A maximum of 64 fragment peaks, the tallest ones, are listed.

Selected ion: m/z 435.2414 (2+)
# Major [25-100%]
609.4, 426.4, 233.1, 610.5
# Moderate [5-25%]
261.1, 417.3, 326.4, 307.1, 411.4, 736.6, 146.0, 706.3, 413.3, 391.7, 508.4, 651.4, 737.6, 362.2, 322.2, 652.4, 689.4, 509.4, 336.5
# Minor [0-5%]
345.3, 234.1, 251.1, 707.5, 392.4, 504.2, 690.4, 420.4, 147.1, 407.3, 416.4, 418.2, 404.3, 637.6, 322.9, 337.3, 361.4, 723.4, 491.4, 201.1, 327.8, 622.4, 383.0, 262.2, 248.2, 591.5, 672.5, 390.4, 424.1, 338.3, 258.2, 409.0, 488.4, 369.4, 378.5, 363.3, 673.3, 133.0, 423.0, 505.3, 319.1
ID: (+26)-SFTFITK
Certainty: likely, 65%
Marked peaks:
mz,ion
248.2,y2
361.4,y3
508.4,y4
609.4,y5
261.1,b2
362.2,b3
622.4,b5
723.4,b6
591.5,y5-H2O
233.1,a2
426.4,parent-H2O(2+)
363.3,b3 13C
610.5,y5 13C

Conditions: The sample was obtained from Bacillus subtilis subsp. subtilis str. 168. Sample details: strain: 168 trp+; material: cells (intracellular proteins); extract: Lys-C digest; method: LTQ Orbitrap Elite, CID. Fragmentation used: CID. Fragment masses are of low resolution, good to about 0.5 m/z.